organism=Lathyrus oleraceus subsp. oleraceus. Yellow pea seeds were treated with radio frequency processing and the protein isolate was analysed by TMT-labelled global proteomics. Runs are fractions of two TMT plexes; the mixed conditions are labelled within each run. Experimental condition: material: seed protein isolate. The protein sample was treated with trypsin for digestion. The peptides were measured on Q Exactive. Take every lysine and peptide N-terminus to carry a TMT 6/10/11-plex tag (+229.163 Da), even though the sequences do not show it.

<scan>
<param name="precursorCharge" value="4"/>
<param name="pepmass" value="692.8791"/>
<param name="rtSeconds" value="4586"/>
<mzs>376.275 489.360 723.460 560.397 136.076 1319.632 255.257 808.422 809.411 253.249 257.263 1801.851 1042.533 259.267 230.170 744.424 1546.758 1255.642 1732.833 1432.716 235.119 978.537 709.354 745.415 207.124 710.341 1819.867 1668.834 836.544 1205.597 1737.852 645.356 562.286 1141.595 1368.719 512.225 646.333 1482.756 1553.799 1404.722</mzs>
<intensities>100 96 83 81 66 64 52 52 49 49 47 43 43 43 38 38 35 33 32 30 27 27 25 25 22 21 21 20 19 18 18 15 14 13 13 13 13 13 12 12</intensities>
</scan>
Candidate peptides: {"NAM(ox)FVPHYNLNAN(deam)SIIYALK": "70%", "NAM(ox)FVPHYNLNANSIIYALK at M+1": "20%"}
The extra dalton could be deamidation or an isotope peak.
Precursor neutral mass: 2767.487 Da
Annotation, taking the likeliest candidate:
mz,ion
376.28,y1
489.36,y2
723.46,y4
560.40,y3
136.08,imm(Y)
1319.63,b9
808.42,b5
809.41,b12 2+
1801.85,b14-H2O
1042.53,b7
230.17,whole tag
744.42,b5-CH4SO
1546.76,b11
1255.64,b9-CH4SO
1732.83,b13
1432.72,b10
235.12,int PH
978.54,b7-CH4SO
709.35,b4
207.12,int PH-CO
1819.87,b14
1668.83,b13-CH4SO
836.54,y5
1205.60,b8
645.36,b4-CH4SO
562.29,b3
1141.60,b8-CH4SO
1368.72,b10-CH4SO
512.23,int PHYN
1553.80,b12-CH4SO
1404.72,a10